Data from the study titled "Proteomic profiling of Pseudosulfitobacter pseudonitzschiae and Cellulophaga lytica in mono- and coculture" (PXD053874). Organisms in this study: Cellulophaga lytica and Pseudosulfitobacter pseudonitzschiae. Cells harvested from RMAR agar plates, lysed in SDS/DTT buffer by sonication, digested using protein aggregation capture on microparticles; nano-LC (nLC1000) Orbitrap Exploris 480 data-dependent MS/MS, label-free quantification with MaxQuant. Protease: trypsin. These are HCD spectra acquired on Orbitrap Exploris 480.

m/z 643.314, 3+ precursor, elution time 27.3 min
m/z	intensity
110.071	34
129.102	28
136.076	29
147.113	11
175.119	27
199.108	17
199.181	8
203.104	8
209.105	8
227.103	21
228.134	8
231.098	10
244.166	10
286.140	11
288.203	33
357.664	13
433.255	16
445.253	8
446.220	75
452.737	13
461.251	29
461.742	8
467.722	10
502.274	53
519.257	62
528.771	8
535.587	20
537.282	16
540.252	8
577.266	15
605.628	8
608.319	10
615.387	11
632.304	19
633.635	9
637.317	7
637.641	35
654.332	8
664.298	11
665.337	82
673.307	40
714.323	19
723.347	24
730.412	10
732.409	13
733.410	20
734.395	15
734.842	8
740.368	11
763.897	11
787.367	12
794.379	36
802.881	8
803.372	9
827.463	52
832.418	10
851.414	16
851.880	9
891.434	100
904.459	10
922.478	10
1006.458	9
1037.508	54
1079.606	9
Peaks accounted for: 110.071 is immonium H, 136.076 is immonium Y, 175.119 is y1, 199.108 is int(PE-CO), 227.103 is int(PE), 433.255 is a4, 445.253 is y4, 446.220 is y8++, 452.737 is b8-H2O++, 461.251 is b4, 461.742 is b8++, 502.274 is y5, 519.257 is b9++, 535.587 is y14+++, 608.319 is b5, 632.304 is b11++, 637.317 is parent-H2O+++, 637.641 is parent-NH3+++, 665.337 is y6, 723.347 is b6, 794.379 is y7, 802.881 is y14++, 891.434 is y8, 922.478 is b8, 1006.458 is y9, 1037.508 is b9
Best hit: [Gln->pyro-Glu]-QLVHFDKADPEYGNGVR (high)
Molecular formula: C86H126N24O27
Matched intensity: 61%
Cleavages seen: 11 of 16
Residues whose order the peaks leave open: Q1-V3, K7-A8, N14-V16